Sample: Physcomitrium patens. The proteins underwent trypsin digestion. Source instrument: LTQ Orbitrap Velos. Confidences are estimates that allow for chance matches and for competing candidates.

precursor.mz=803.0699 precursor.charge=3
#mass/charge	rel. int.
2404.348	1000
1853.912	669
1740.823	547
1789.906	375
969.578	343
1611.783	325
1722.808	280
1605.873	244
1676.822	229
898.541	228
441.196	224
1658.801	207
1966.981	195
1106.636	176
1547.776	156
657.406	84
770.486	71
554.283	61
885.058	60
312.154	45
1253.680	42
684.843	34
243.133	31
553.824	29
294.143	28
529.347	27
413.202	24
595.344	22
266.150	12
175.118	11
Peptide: (pyro)-QSLELLENEDM(ox)HAQIQQLLR
Confidence: almost certain
Molecular formula: C102H167N29O36S; Mass error: +1.2 ppm; Explained intensity: 73%; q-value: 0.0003; Species: Physcomitrium patens; Observed mass: 2406.188 Da; Order not shown by the fragments: Q1-L3, N8-E9, Q17-L19
Fragment assignments: y1 (175.12) | internal LE (243.13) | b3-18 (294.14) | b3 (312.15) | a4 (413.20) | b4 (441.20) | y4 (529.35) | y9(2+) (553.82) | b5 (554.28) | y5 (657.41) | y11(2+) (684.84) | y6 (770.49) | y7 (898.54) | y8 (969.58) | y9 (1106.64) | y10 (1253.68) | y13-64 (1547.78) | y13 (1611.78) | y14-64 (1676.82) | y14-18 (1722.81) | y14 (1740.82) | y15-64 (1789.91) | y15 (1853.91) | y16 (1966.98)